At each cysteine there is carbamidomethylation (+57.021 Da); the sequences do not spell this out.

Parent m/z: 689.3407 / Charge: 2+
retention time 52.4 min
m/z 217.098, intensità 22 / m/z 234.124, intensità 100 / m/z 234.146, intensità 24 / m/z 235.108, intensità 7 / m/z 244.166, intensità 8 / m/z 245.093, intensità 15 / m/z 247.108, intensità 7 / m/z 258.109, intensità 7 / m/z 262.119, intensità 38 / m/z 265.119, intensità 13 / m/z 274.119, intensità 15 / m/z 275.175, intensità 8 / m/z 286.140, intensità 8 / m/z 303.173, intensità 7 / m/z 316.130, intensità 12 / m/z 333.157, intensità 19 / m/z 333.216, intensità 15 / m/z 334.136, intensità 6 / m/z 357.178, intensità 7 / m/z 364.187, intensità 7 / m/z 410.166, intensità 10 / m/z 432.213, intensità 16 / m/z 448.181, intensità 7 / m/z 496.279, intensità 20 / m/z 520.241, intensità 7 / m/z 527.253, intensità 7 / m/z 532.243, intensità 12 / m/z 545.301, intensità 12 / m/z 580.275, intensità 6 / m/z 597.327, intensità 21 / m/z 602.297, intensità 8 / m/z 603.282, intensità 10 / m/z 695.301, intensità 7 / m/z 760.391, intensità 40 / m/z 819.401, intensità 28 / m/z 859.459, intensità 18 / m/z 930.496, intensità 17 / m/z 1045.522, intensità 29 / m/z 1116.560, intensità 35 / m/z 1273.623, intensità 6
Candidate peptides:
  NFADAVYTYVSK [confident]
Modified residues: none
Elemental formula: C64H92N14O20
Monoisotopic mass: 1376.6612 Da
Mass error: +4.1 ppm
Matched intensity: 70%
Backbone bonds with an ion: 9 of 11
Residues the ladder does not order: N1-F2, S11-K12
Fragment ions:
m/z 217.098, intensità 22 <?> / m/z 234.124, intensità 100 <a2> / m/z 234.146, intensità 24 <y2> / m/z 235.108, intensità 7 <?> / m/z 244.166, intensità 8 <?> / m/z 245.093, intensità 15 <b2-17> / m/z 247.108, intensità 7 <YT-18 internal> / m/z 258.109, intensità 7 <ADA internal> / m/z 262.119, intensità 38 <b2> / m/z 265.119, intensità 13 <YT internal> / m/z 274.119, intensità 15 <?> / m/z 275.175, intensità 8 <?> / m/z 286.140, intensità 8 <DAV internal> / m/z 303.173, intensità 7 <?> / m/z 316.130, intensità 12 <b3-17> / m/z 333.157, intensità 19 <b3> / m/z 333.216, intensità 15 <y3> / m/z 334.136, intensità 6 <?> / m/z 357.178, intensità 7 <ADAV internal> / m/z 364.187, intensità 7 <VYT internal> / m/z 410.166, intensità 10 <?> / m/z 432.213, intensità 16 <?> / m/z 448.181, intensità 7 <b4> / m/z 496.279, intensità 20 <y4> / m/z 520.241, intensità 7 <?> / m/z 527.253, intensità 7 <VYTY internal> / m/z 532.243, intensità 12 <?> / m/z 545.301, intensità 12 <?> / m/z 580.275, intensità 6 <?> / m/z 597.327, intensità 21 <y5> / m/z 602.297, intensità 8 <?> / m/z 603.282, intensità 10 <?> / m/z 695.301, intensità 7 <?> / m/z 760.391, intensità 40 <y6> / m/z 819.401, intensità 28 <?> / m/z 859.459, intensità 18 <y7> / m/z 930.496, intensità 17 <y8> / m/z 1045.522, intensità 29 <y9> / m/z 1116.560, intensità 35 <y10> / m/z 1273.623, intensità 6 <?>

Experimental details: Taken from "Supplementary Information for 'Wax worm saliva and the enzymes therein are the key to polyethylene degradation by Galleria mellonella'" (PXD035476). Organism: Galleria mellonella. The peptides come from proteins digested with trypsin. Data were collected on Q Exactive HF.